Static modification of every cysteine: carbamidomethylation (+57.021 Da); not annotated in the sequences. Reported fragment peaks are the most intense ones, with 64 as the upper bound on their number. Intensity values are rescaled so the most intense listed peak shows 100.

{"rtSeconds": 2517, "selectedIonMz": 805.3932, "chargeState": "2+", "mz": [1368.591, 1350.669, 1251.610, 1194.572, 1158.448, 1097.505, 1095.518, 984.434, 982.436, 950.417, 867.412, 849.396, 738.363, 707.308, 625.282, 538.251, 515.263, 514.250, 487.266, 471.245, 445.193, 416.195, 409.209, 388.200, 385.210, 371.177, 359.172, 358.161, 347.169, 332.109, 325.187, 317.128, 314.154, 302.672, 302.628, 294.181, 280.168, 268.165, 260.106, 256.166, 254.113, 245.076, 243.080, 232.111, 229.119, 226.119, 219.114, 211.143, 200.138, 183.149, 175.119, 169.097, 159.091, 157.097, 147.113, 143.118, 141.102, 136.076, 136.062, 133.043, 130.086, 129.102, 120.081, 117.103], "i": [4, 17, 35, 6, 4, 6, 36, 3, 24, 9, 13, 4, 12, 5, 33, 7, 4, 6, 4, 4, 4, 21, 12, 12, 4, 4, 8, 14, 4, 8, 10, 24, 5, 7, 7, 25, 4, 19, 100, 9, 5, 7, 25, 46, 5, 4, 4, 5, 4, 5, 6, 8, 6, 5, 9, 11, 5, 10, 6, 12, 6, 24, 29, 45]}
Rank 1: VCVGVLDEISEDFK, confident
Elemental formula: C70H112N16O25S; Monoisotopic mass: 1608.7705 Da; Mass error: +0.8 ppm; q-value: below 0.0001; From protein: T-complex protein 1 subunit epsilon (EmuJ_000717700, A0A068Y534); Residues: 146-159; Organism: Echinococcus multilocularis; Observed mass: 1608.772 Da
Peak annotations:
ion	m/z
imm(F)	120.081
y1-18	129.102
y1-17	130.086
imm(C(cam))	133.043
y1	147.113
VG internal	157.097
LD internal	229.119
a2	232.111
DE internal	245.076
VGV internal	256.166
b2	260.106
y2	294.181
CVG internal	317.128
SED internal	332.109
LDE internal	358.161
b3	359.172
GVLD internal	385.210
a4	388.200
y3	409.209
b4	416.195
DEIS internal	445.193
LDEI internal	471.245
a5	487.266
b5	515.263
y4	538.251
y5	625.282
y6	738.363
y7-18	849.396
y7	867.412
y8	982.436
y9	1095.518
y11	1251.610
y12	1350.669

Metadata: Source organism: Echinococcus multilocularis. Conditions of this sample: material: metacestode vesicle tissue; method: nanoLC C18, Q Exactive, data-dependent label-free. The protease used was trypsin. Note that fragmentation was by HCD.